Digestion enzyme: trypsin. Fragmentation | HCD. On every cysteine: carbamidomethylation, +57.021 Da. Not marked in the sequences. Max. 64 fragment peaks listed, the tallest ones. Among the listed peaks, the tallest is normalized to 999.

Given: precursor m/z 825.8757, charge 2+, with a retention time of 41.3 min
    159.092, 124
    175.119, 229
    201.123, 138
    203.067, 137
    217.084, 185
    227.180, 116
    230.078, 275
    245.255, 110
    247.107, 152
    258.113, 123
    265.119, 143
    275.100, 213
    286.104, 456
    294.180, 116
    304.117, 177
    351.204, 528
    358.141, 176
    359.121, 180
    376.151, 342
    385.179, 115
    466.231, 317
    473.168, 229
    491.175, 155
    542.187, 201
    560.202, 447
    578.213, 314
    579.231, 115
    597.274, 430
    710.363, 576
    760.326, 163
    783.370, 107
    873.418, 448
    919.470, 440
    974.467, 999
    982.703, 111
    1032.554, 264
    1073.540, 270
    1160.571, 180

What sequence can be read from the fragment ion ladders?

The precursor ion (m/z 825.8757, charge 2+) has a neutral mass of 1649.737 Da.

y series, read from the C-terminus, beginning at water plus a proton (19.018):
y2 294.180: +275.162 = a gap that could be F + K
y3 351.204: +57.024 = G
y4 466.231: +115.027 = D
y5 597.274: +131.043 = M
y6 710.363: +113.089 = L/I
y7 873.418: +163.055 = Y
y8 974.467: +101.049 = T
y9 1073.540: +99.073 = V
y10 1160.571: +87.031 = S
Gap from the last y ion to MH+: 490.17 = a gap, not read here

Starting from a proton (1.007), the b series reads from the N-terminus:
b2 275.100: +274.093 = a gap that could be C(+57.02) + N
b3 376.151: +101.051 = T
b4 491.175: +115.024 = D
b5 578.213: +87.038 = S

The steps fix <gap 274.093>TDSVTYLMDG<gap 275.162>, where a mass stands for residues that they leave open. Each L may be isoleucine.

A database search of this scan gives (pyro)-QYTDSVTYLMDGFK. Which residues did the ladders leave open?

(pyro)-QY accounts for the 274.093 gap (calc. 274.095).
FK accounts for the 275.162 gap (calc. 275.163).
Total: 1649.728 Da calculated, 1649.737 Da from the precursor.

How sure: very high, 99%
Peaks accounted for: 974.47 [y8] | 710.36 [y6] | 351.20 [y3] | 286.10 [int TDS-H2O] | 873.42 [y7] | 560.20 [b5-H2O] | 597.27 [y5] | 376.15 [b3] | 466.23 [y4] | 578.21 [b5] | 1073.54 [y9] | 473.17 [b4-H2O] | 275.10 [b2] | 217.08 [int TD] | 1160.57 [y10] | 359.12 [b3-NH3] | 304.12 [int TDS] | 358.14 [b3-H2O] | 760.33 [b7-H2O] | 491.18 [b4] | 247.11 [a2] | 265.12 [int YT] | 201.12 [int VT] | 203.07 [int DS] | 294.18 [y2]